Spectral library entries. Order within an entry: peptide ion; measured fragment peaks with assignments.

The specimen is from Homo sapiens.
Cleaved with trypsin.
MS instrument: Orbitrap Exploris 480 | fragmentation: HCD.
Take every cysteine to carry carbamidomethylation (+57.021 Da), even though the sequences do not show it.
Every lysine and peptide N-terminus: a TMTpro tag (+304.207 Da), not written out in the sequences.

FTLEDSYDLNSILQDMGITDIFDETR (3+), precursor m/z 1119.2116
120.080; 9 Imm-F
136.075; 69 Imm-Y
138.055; 28
168.065; 9
175.118; 28 y1
184.071; 11 internal NS-H2O
201.123; 18 internal SI
202.082; 18 internal NS
204.086; 17
229.118; 9 internal DL
242.149; 13 internal LQ
244.092; 15 internal QD
274.091; 8
276.166; 49 y2
279.097; 15 internal YD
297.155; 16 internal LNS-H2O
315.166; 14 internal LNS
357.176; 23 internal LQD
366.127; 19 internal DSY
398.231; 10
405.208; 49 y3
412.182; 11
452.281; 31 b1
455.745; 11
481.155; 17 internal DSYD
499.260; 18
520.235; 22 y4
553.329; 29 b2
571.786; 16
629.300; 8
638.307; 9
666.413; 54 b3
667.303; 41 y5
694.848; 8
777.874; 8
780.387; 59 y6
786.379; 33
786.880; 37
795.385; 35
795.456; 75 b4
895.413; 30 y7
910.481; 75 b5
979.505; 31 b6-H2O
996.460; 76 y8
997.516; 42 b6
1109.545; 19 y9
1142.568; 13 b7-H2O
1160.577; 30 b7
1166.566; 69 y10
1275.604; 100 b8
1297.608; 45 y11
1388.689; 28 b9
1412.633; 41 y12
1413.637; 43 y12 13C
1502.731; 14 b10
1503.733; 15 b10 13C
1523.672; 16 y13-NH3
1524.671; 17 y13-NH3 13C
1540.691; 23 y13
1571.751; 16 b11-H2O
1572.756; 17 b11-H2O 13C
1589.761; 9 b11
1653.775; 26 y14
1654.778; 35 y14 13C
P(correct): 99%

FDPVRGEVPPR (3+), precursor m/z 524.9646
110.071; 4
112.087; 3 Imm-R-NH3
115.086; 2
120.080; 2 Imm-F
158.092; 2 y1-NH3
169.133; 5 internal PV-CO
175.118; 12 y1
197.128; 2 internal PV
212.139; 3
230.170; 2
255.144; 5 y2-NH3
272.171; 3 y2
305.214; 3 intact tag
309.191; 2
323.224; 3
336.202; 2
352.197; 10 y3-NH3
353.229; 2 internal PVR
368.210; 2
369.223; 9 y3
397.218; 1 y7-NH3^2
405.732; 2 y7^2
451.318; 1
452.282; 3 b1
460.257; 1
468.292; 8 y4
494.787; 2 y9-H2O^2
495.279; 5 y9-NH3^2
495.321; 1
503.792; 100 y9^2
511.298; 2
520.285; 1
533.282; 1
539.291; 8 internal PVRGE
552.793; 1 y10-NH3^2
553.300; 9 b7^2
566.305; 3
567.308; 41 b2
588.837; 2
597.333; 2 y5
602.834; 7 b8^2
610.366; 3
638.360; 9 internal PVRGEV
654.355; 12 y6
664.362; 1 b3
670.340; 2
697.861; 2
700.872; 2
706.375; 6
706.874; 10
708.881; 8
709.384; 12
793.429; 7 y7-NH3
832.464; 2
850.478; 2
887.512; 2
891.523; 3
892.495; 4 y8-NH3
893.532; 2
944.458; 1
945.458; 2
989.550; 5 y9-NH3
1049.543; 2
1104.575; 2 y10-NH3
P(correct): 99%